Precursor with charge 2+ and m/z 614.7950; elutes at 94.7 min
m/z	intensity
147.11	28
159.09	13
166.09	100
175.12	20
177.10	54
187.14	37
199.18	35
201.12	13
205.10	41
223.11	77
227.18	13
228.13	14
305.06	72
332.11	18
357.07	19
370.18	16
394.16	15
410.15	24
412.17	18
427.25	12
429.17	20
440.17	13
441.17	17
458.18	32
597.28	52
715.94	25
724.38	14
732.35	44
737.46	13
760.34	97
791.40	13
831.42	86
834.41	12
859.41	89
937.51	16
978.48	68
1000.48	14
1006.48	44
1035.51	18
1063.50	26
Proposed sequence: RYYNYVFGF, very strong
Formula: C62H77N13O14
Calculated mass: 1227.5713 Da
Precursor mass error: +3.4 ppm
Intensity explained: 56%
Bond coverage: 5 of 8
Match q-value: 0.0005
From protein: Beta-hexosaminidase subunit beta (Hexb, P20060)
Neutral mass: 1227.575 Da
Ions assigned:
147.11	28	none
159.09	13	none
166.09	100	y1
175.12	20	none
177.10	54	none
187.14	37	none
199.18	35	none
201.12	13	none
205.10	41	y2-H2O
223.11	77	y2
227.18	13	none
228.13	14	none
305.06	72	none
332.11	18	none
357.07	19	none
370.18	16	y3
394.16	15	none
410.15	24	none
412.17	18	none
427.25	12	none
429.17	20	none
440.17	13	none
441.17	17	none
458.18	32	none
597.28	52	b4
715.94	25	none
724.38	14	none
732.35	44	a5
737.46	13	none
760.34	97	b5
791.40	13	none
831.42	86	a6
834.41	12	none
859.41	89	b6
937.51	16	none
978.48	68	a7
1000.48	14	none
1006.48	44	b7
1035.51	18	a8
1063.50	26	b8

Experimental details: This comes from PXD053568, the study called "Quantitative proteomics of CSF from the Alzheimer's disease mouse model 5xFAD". This one is from Mus musculus. Experimental condition: material: cerebrospinal fluid. The sample was digested using trypsin. Fragmentation: HCD; instrument: Q Exactive HF.